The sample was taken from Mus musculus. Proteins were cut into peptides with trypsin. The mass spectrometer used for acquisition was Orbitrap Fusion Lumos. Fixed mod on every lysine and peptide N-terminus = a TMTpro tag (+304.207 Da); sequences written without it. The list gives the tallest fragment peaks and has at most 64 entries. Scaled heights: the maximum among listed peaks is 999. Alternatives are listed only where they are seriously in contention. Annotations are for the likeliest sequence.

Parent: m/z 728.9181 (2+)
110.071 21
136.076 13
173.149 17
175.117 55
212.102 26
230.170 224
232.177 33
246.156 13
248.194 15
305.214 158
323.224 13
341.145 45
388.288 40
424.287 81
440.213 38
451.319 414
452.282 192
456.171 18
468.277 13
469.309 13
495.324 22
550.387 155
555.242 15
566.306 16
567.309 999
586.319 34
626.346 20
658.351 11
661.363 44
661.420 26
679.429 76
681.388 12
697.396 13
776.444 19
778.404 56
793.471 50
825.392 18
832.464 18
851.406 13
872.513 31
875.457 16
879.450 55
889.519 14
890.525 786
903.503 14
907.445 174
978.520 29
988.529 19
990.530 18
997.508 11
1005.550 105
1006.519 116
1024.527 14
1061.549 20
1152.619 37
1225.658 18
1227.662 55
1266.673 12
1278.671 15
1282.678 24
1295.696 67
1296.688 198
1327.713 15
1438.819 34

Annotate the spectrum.
b2 at 567.309 | y5 at 890.525 | y1 at 451.319 | b1 at 452.282 | b5 at 907.445 | tag ion at 305.214 | y2 at 550.387 | b6 at 1006.519 | y6 at 1005.550 | a1 at 424.287 | y3 at 679.429 | b4 at 778.404 | a5 at 879.450 | y4 at 793.471 | int(PNE) at 341.145 | int(PNEV) at 440.213 | y5-H2O at 872.513 | a6 at 978.520 | int(PN) at 212.102 | y3-H2O at 661.420 | y4-NH3 at 776.444 | y6-NH3 at 988.529 | int(DPNE) at 456.171

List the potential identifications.
FDPNEVK
Confidence: 0.99

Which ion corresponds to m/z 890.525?
The annotation at m/z 890.525 is y5, which stands for the last 5 residues (PNEVK), charge 1+.

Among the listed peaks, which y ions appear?
y1, y2, y3, y4, y5 and y6.

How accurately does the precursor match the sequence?
The m/z calculates to 728.9182, so the error is -0.2 ppm.

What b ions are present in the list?
b1, b2, b4, b5 and b6.